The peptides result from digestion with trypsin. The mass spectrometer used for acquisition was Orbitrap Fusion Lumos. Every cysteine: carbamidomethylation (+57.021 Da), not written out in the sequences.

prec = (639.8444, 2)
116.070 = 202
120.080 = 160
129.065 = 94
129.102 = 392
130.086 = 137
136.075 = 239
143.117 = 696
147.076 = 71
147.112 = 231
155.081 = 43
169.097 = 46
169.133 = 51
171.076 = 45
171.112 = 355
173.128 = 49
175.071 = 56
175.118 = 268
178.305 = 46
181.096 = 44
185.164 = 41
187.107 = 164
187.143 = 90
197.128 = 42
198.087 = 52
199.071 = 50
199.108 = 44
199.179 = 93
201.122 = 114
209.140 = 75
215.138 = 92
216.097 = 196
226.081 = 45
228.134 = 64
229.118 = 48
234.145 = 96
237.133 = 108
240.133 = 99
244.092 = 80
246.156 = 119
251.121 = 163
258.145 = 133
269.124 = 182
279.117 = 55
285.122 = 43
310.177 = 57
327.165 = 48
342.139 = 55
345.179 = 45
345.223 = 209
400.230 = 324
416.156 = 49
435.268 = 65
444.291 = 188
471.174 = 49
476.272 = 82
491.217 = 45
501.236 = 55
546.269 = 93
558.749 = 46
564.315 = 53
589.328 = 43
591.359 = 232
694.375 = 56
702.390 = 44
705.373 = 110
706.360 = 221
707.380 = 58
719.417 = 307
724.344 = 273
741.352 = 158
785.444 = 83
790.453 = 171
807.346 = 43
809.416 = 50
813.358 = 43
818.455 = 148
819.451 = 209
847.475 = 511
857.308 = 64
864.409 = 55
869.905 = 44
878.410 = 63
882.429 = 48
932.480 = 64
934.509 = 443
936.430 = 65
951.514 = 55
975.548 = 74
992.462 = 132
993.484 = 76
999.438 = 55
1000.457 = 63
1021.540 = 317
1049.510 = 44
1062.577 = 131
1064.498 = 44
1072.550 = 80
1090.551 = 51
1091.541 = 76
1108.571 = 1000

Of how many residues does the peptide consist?
The peptide has 13 residues.

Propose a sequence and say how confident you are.
AVSSSGAQFVVAR [near certain, 99%]

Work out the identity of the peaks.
[(175.118, "y_1+"), (246.156, "y_2+"), (345.223, "y_3+"), (444.291, "y_4+"), (591.359, "y_5+"), (719.417, "y_6+"), (790.453, "y_7+"), (847.475, "y_8+"), (934.509, "y_9+"), (1021.540, "y_10+"), (1108.571, "y_11+"), (171.112, "b_2+"), (258.145, "b_3+"), (345.179, "b_4+"), (702.390, "y_6-NH3+"), (1090.551, "y_11-H2O+"), (1091.541, "y_11-NH3+"), (240.133, "b_3-H2O+"), (327.165, "b_4-H2O+"), (143.117, "a_2+"), (129.065, "internal GA"), (147.076, "internal SS-CO"), (169.097, "internal VS-H2O"), (175.071, "internal SS"), (187.107, "internal VS"), (198.087, "internal SGA-H2O"), (216.097, "internal SGA"), (120.080, "imm. F")]

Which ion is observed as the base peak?
The peak at m/z 1108.571 comes from y_11+, that is, the last 11 residues (SSSGAQFVVAR), charge 1+.

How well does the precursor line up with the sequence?
m/z calculated: 639.8437. Resulting error: +1.1 ppm.

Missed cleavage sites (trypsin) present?
Zero missed sites.